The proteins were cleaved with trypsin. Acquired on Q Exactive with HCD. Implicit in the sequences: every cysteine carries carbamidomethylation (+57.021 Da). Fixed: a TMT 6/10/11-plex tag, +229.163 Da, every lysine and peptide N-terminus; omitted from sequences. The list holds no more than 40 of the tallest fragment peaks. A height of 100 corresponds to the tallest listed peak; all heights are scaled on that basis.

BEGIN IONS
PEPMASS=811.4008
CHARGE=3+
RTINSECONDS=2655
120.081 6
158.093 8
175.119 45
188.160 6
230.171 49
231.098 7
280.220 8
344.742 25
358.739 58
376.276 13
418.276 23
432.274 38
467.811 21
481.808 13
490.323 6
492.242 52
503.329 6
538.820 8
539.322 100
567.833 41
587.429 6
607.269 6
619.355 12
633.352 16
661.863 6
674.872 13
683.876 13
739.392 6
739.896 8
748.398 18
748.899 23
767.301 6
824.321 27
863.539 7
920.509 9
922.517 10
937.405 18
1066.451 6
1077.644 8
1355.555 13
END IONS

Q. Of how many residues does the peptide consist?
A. 17 amino acid residues.

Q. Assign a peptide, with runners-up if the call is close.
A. KEFVDGMTELGCDSTER
How sure: secure, 99%

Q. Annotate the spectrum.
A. 120.08 -> F immonium | 158.09 -> y1-NH3 | 175.12 -> y1 | 230.17 -> whole tag | 231.10 -> internal-TE | 358.74 -> b2^2 | 432.27 -> b3^2 | 481.81 -> b4^2 | 492.24 -> y4 | 539.32 -> b5^2 | 567.83 -> b6^2 | 587.43 -> b1 | 607.27 -> y5 | 633.35 -> b7^2 | 674.87 -> b8-H2O^2 | 683.88 -> b8^2 | 739.39 -> b9-H2O^2 | 739.90 -> b9-H2O^2 13C | 748.40 -> b9^2 | 748.90 -> b9^2 13C | 767.30 -> y6 | 824.32 -> y7 | 863.54 -> b3 | 937.41 -> y8 | 1066.45 -> y9 | 1077.64 -> b5 | 1355.56 -> y12